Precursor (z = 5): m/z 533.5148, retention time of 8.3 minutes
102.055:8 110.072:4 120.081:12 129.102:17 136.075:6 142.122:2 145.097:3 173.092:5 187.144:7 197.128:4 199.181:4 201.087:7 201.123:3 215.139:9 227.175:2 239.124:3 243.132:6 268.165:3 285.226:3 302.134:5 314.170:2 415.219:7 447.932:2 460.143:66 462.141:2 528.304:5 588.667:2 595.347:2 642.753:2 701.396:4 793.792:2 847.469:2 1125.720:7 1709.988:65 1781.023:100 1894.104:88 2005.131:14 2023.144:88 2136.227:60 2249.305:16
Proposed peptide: LTAEILELAGNAARDNKKTRIIPR
Chance of being right: 0.90
Molecular formula: C115H203N37O35
Mass error: +5.0 ppm
Cleavages seen: 8 of 23
Precursor neutral mass: 2662.538 Da
Peak annotations:
y16	1781.023
y18	2023.144
y17	1894.104
y15	1709.988
y19	2136.227
y20	2249.305
y18-H2O	2005.131
b2	215.139
immonium E	102.055
y9	1125.720
a2	187.144
b4	415.219
internal AE	201.087
internal EI	243.132
internal TA	173.092
b5	528.304
internal TAE	302.134
internal IL-CO	199.181
b2-H2O	197.128
internal TA-CO	145.097
b3-H2O	268.165
internal AEI	314.170
internal IL	227.175

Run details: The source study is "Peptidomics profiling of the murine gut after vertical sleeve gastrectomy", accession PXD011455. The sample analysed here came from Mus musculus. Measurement was carried out with no protease digestion. Source instrument: Q Exactive.